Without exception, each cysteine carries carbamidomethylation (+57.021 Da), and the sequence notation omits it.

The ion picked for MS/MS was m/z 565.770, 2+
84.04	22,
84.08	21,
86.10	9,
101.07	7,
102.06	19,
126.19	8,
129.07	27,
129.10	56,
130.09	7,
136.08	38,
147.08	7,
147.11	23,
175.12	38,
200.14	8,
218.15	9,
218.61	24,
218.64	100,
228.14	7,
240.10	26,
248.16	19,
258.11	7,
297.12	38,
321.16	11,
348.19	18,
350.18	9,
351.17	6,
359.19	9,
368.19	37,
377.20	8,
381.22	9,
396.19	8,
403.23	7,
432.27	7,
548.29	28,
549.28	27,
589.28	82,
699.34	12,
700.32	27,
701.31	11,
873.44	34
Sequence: EQGVQPDETK [99%]
PTMs: none
Chemical formula: C46H75N13O20
Calculated mass: 1129.5251 Da
Explained intensity: 47%
Bonds covered: 5 of 9
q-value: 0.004
Source protein: Sulfite oxidase, mitochondrial (shop, Q9VWP4)
Protein's organism: Drosophila melanogaster
Stretches of unproven order: E1-Q2, G3-Q5, P6-D7
Fragment ions: {"y5+": 589.28, "y1-H2O+": 129.10, "b3-H2O+": 297.12, "y8+": 873.44, "y6-NH3+": 700.32, "b2-H2O+": 240.10, "y1+": 147.11, "E-H2O immonium": 84.04, "K-NH3 immonium": 84.08, "y2+": 248.16, "a1+": 102.06, "y3-H2O+": 359.19, "b4-H2O+": 396.19, "y3+": 377.20, "Q immonium": 101.07, "b2+": 258.11, "y1-NH3+": 130.09}

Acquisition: The sample was sourced from Drosophila melanogaster. The sample: material: flight muscle. Proteins were cut into peptides with trypsin. The instrument was Q Exactive HF, and the fragmentation method was HCD.